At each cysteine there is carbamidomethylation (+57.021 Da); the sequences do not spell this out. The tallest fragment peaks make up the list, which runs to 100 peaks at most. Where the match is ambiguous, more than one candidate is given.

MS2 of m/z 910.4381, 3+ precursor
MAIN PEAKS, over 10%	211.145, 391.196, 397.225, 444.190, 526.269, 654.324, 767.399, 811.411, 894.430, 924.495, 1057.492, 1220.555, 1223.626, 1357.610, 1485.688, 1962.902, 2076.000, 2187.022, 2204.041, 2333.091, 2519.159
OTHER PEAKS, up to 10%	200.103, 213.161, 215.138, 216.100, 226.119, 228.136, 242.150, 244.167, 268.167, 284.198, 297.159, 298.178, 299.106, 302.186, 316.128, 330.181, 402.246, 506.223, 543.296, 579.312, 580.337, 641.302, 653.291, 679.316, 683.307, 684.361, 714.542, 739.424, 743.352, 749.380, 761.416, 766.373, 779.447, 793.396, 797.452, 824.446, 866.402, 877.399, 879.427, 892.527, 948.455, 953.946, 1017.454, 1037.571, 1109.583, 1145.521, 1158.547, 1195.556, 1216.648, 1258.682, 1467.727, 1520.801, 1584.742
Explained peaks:
211.145: b2
228.136: int(VQ)
242.150: int(QI)
316.128: int(WE)
391.196: y3
397.225: b3
444.190: int(WEQ)
506.223: y4
526.269: b4
653.291: y5
654.324: b5
679.316: y10^2
743.352: y11^2
766.373: y6
767.399: b6
824.446: b7
866.402: y13^2
877.399: y7-NH3
894.430: y7
1057.492: y8
1158.547: y19-NH3^2
1220.555: y9
1357.610: y10
1485.688: y11
1584.742: y12
1962.902: y16
2076.000: y17
2187.022: y18-NH3
2204.041: y18
2333.091: y19
2519.159: y20
Proposed peptides:
1) PIWEQIGSSFVQHYYQLFDTDR, very high
Modified residues: none
Chemical formula: C127H177N31O37
Theoretical neutral mass: 2728.2922 Da
Precursor error: +0.1 ppm
Cleavages seen: 17 of 21
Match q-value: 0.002
Species: Danio rerio
Order not fixed by the main ion series: P1-I2, T20-R22

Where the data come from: The sample was taken from Danio rerio. The study asks how Notch signaling affects bone regeneration after mandibular injury in zebrafish, using pharmacological Notch inhibition and conditional transgenic Notch stimulation. Proteomics of the regenerating mandible tissue was used to examine how Notch shapes the metabolic landscape of the callus. The sample: material: regenerating mandible tissue. Protease used: trypsin. Run on Q Exactive HF. Fragment m/z values are singly charged equivalents where a charge could be assigned, and as recorded otherwise.